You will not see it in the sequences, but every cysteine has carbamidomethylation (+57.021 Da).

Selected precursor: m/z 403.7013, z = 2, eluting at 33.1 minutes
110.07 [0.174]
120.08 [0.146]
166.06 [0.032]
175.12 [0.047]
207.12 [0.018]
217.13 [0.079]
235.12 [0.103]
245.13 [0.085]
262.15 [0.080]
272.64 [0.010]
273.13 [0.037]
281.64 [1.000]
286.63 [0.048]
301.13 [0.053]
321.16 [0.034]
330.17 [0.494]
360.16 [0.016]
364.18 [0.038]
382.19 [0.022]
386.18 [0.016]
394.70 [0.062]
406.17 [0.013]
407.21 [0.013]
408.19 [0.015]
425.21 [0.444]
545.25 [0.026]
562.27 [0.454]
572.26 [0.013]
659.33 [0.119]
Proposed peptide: FPHYSR 0.98
Chemical formula: C38H51N11O9
Monoisotopic mass: 805.3871 Da
Precursor error: +1.1 ppm
Backbone bonds with an ion: 5 of 5
Protein: RNA 5'-monophosphate methyltransferase (BCDIN3D, Q7Z5W3)
Species: Homo sapiens
Measured neutral mass: 805.388 Da
Fragment assignments:
- imm(H), 110.07
- imm(F), 120.08
- y1, 175.12
- PH-28 internal, 207.12
- a2, 217.13
- PH internal, 235.12
- b2, 245.13
- y2, 262.15
- y4-18^2, 272.64
- HY-28 internal, 273.13
- y4^2, 281.64
- HY internal, 301.13
- y5-18^2, 321.16
- y5^2, 330.17
- b3-18, 364.18
- b3, 382.19
- parent-18^2, 394.70
- y3-18, 407.21
- y3-17, 408.19
- y3, 425.21
- b4, 545.25
- y4, 562.27
- y5, 659.33

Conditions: Species: Homo sapiens. Tandem mass spectra were obtained by HCD.